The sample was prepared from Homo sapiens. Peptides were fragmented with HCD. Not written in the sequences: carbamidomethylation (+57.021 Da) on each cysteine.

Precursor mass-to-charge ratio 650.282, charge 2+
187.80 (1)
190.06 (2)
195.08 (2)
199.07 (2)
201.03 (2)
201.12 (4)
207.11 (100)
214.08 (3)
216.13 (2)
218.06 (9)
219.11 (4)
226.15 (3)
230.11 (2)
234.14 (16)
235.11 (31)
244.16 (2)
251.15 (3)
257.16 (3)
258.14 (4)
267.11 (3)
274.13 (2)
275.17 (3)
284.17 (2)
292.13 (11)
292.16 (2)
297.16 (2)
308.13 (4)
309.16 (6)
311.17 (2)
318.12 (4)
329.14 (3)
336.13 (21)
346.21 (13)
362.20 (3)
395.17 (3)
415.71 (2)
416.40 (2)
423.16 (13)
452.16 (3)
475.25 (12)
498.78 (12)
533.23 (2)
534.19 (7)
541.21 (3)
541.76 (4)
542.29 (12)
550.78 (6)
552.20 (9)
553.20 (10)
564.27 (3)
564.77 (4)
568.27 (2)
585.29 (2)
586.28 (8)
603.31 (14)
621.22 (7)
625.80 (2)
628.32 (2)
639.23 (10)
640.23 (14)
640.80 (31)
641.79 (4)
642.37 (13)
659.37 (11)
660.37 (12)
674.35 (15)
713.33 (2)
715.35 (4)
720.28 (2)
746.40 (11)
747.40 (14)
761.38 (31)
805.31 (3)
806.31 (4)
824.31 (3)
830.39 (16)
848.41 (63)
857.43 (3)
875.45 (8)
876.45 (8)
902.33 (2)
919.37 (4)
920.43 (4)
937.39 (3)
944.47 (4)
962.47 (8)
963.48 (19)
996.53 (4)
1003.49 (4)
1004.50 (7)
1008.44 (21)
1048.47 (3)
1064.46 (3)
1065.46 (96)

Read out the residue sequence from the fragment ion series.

From precursor m/z 650.282 and charge 2+, the neutral mass comes to 1298.549 Da.

y series, C-terminal end first, starting from the mass of water plus a proton (19.018):
y2 275.17: +256.15 = perhaps K + Q (order unknown)
y3 346.21: +71.04 = A
y4 475.25: +129.04 = E
y5 603.31: +128.06 = Q
y6 674.35: +71.04 = A
y7 761.38: +87.03 = S
y8 848.41: +87.03 = S
y9 1008.44: +160.03 = C(+57.02)
y10 1065.46: +57.02 = G
MH+ minus the last y ion: 234.10 = perhaps A + Y, or F + S, or H + P (order unknown)

b series, N-terminal residue first, counted from a proton (1.007):
b2 235.11: +234.10 = perhaps A + Y, or F + S, or H + P (order unknown)
b3 292.13: +57.02 = G
b4 452.16: +160.03 = C(+57.02)

That gives [234.10 Da]GCSSAQEA[256.15 Da]; these steps do not settle the rest.

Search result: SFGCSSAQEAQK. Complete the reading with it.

SF weighs 234.100, for the gap of 234.10.
QK weighs 256.154, for the gap of 256.15.
Its calculated mass is 1298.556 Da, and the precursor gives 1298.549.

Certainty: confident
Marked peaks:
- 275.17: y2
- 346.21: y3
- 475.25: y4
- 603.31: y5
- 674.35: y6
- 761.38: y7
- 848.41: y8
- 1008.44: y9
- 1065.46: y10
- 533.23: y10^2+
- 235.11: b2
- 292.13: b3
- 452.16: b4
- 257.16: y2-H2O
- 258.14: y2-NH3
- 585.29: y5-H2O
- 586.28: y5-NH3
- 830.39: y8-H2O
- 415.71: y8-H2O^2+
- 207.11: a2
- 190.06: internal GC-CO
- 218.06: internal GC